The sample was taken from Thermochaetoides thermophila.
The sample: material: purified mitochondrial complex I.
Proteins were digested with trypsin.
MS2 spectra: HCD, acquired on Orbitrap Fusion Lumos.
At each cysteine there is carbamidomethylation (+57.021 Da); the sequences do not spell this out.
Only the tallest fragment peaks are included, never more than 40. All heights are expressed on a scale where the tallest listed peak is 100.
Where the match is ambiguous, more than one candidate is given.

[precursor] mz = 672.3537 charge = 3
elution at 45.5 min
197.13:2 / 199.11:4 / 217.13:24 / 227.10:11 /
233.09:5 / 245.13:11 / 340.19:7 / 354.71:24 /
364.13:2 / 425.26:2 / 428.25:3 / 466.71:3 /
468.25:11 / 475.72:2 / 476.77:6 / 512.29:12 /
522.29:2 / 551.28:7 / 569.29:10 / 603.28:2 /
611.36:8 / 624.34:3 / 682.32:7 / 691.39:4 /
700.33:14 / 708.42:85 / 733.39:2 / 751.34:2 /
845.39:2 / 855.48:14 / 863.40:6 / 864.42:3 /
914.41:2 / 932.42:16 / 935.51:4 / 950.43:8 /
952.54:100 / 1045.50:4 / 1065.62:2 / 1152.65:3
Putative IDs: {"PEIQTMYSIPFPVSHIR": "near certain"}
Elemental formula: C93H143N23O25S
Mass error: +2.3 ppm
Share of listed intensity explained: 94%
Cleavages seen: 14 of 16
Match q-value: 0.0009
Protein: NADH-ubiquinone oxidoreductase B14 subunit-like protein (CTHT_0023140, G0S4Q3)
Taxon: Chaetomium thermophilum
Precursor neutral mass: 2014.039 Da
Termini: one end was not made by the enzyme
Order taken from the database: P1-E2, I16-R17
Fragment ions:
425.26 → y3
512.29 → y4
611.36 → y5
708.42 → y6
354.71 → y6++
855.48 → y7
428.25 → y7++
952.54 → y8
476.77 → y8++
1065.62 → y9
1152.65 → y10
227.10 → b2
340.19 → b3
468.25 → b4
569.29 → b5
700.33 → b6
863.40 → b7
950.43 → b8
864.42 → b15++
691.39 → y6-NH3
935.51 → y8-NH3
551.28 → b5-H2O
682.32 → b6-H2O
845.39 → b7-H2O
932.42 → b8-H2O
1045.50 → b9-H2O
199.11 → a2
197.13 → int(PV)
217.13 → int(PF-CO)
245.13 → int(PF)